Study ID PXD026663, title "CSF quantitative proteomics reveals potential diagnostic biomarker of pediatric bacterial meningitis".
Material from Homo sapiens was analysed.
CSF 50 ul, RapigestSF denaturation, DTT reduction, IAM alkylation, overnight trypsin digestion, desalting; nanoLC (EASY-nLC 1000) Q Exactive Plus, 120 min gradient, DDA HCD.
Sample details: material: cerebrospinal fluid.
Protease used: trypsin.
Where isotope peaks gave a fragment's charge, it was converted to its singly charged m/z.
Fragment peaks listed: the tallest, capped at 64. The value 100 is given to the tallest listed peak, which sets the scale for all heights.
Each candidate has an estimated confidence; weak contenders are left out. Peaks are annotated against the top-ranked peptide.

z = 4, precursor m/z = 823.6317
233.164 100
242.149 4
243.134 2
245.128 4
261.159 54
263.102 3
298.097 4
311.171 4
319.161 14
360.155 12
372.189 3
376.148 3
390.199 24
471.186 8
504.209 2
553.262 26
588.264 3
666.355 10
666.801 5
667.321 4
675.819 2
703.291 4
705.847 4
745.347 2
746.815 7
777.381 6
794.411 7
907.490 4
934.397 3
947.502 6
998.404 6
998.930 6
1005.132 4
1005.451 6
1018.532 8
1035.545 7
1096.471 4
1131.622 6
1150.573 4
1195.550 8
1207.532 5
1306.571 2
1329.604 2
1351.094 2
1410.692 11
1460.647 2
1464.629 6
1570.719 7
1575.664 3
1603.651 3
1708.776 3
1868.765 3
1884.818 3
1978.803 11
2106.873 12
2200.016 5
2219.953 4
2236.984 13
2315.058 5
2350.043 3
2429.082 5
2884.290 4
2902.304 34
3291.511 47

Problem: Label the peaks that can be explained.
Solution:
319.161 y3+ +N[+0.9840]GK
553.262 y5+ +YA
666.355 y6+ +I
794.411 y7+ +Q
907.490 y8+ +L
1035.545 y9+ +Q
1150.573 y10+ +D
1410.692 y12+ +PY
705.847 y12++
1570.719 y13+ +C[+57.0215]
2200.016 y18+
2315.058 y19+ +D
1329.604 y22++ +DID
261.159 b2+ +FL
390.199 b3+ +E
2902.304 b23+
777.381 y7-NH3+
1018.532 y9-NH3+
372.189 b3-H2O+
2884.290 b23-H2O+
233.164 a2+
3291.511 parent+
242.149 internal QL
243.134 internal LE
245.128 internal PF
263.102 internal FD
298.097 internal HC[+57.0215]
360.155 internal PFD
376.148 internal PYD
504.209 internal PYDQ
588.264 internal PFDID
703.291 internal PFDIDD
745.347 internal PYDQLQ

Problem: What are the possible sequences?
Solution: FLEPFDIDDHQQVHC[+57.0215]PYDQLQIYAN[+0.9840]GK
Match probability: 95%

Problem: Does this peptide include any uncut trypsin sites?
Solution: There are none.

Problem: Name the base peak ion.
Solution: Ion: a2+. m/z: 233.164. Corresponds to the first 2 residues (FL), charge 1+, minus CO.

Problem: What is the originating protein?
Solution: Complement C1r subcomponent (C1R, P00736), residues 236 to 262.